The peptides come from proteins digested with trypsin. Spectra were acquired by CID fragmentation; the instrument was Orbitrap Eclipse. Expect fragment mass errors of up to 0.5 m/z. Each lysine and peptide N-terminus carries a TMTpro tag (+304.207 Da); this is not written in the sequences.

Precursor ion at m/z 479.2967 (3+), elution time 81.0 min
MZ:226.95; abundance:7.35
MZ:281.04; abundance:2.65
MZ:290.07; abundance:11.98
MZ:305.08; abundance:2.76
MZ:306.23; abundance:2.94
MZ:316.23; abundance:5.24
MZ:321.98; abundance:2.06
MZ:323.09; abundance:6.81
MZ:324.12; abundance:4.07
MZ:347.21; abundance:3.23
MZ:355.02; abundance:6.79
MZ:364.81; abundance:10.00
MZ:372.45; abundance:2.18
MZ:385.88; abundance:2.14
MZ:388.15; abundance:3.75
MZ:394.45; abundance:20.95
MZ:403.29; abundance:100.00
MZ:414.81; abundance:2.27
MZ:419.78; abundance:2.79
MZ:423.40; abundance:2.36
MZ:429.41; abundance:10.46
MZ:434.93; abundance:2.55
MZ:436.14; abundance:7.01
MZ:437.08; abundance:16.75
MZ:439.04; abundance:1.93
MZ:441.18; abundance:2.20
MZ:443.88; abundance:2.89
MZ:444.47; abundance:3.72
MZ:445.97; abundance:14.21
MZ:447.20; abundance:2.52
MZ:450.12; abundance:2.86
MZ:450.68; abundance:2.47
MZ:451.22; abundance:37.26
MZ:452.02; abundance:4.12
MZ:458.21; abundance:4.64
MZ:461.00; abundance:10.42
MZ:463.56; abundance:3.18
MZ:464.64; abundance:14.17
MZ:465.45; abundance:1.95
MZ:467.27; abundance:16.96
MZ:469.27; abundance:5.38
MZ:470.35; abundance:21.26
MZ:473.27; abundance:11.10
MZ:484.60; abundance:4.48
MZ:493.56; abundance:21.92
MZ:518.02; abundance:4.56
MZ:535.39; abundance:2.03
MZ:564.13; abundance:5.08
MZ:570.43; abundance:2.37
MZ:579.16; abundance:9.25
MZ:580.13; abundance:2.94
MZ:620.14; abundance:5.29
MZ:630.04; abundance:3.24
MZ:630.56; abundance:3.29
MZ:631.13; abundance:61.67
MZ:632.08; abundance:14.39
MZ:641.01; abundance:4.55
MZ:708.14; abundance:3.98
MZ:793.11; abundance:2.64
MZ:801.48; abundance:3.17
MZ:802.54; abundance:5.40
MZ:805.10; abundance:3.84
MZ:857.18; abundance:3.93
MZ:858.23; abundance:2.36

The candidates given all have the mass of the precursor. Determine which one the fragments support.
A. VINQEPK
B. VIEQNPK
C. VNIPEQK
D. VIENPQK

C fits best. b and y ion matches: 4 for A, 1 for B, 10 for C and 4 for D.

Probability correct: 0.95
Peak labels: 290.07 y2^2 | 364.81 b4^2 | 403.29 y4^2 | 429.41 b5^2 | 451.22 y1 | 473.27 parent-18^3 | 493.56 b6^2 | 518.02 b2 | 579.16 y2 | 580.13 y2 isotope | 631.13 b3 | 632.08 b3 isotope | 708.14 y3